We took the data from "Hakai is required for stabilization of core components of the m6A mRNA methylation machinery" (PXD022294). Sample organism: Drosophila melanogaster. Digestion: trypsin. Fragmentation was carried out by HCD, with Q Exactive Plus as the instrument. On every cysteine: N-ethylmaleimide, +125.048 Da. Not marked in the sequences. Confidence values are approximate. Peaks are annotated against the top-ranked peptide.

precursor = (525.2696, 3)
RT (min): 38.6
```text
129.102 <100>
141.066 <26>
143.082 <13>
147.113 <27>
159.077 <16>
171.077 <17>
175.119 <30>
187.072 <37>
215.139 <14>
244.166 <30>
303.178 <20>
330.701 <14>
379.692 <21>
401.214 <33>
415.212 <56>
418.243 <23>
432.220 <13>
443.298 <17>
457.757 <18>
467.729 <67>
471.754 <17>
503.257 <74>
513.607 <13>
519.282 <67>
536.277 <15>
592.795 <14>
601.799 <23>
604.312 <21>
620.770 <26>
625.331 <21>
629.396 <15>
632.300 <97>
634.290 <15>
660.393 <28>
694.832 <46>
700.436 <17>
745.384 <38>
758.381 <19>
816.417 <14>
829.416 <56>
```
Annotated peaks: 175.119 is y1, 303.178 is y2, 432.220 is y3, 503.257 is y4, 632.300 is y5, 745.384 is y6, 816.417 is y7, 758.381 is b7, 379.692 is b7(2+), 829.416 is b8, 415.212 is b8(2+), 471.754 is b9(2+), 536.277 is b10(2+)
Proposed peptide: SKRAEDAALEAEQR
Estimated confidence: 99%
Mods: none; Molecular formula: C63H108N22O25; Calculated monoisotopic mass: 1572.7856 Da; Mass error: +0.9 ppm; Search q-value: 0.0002; Measured neutral mass: 1572.787 Da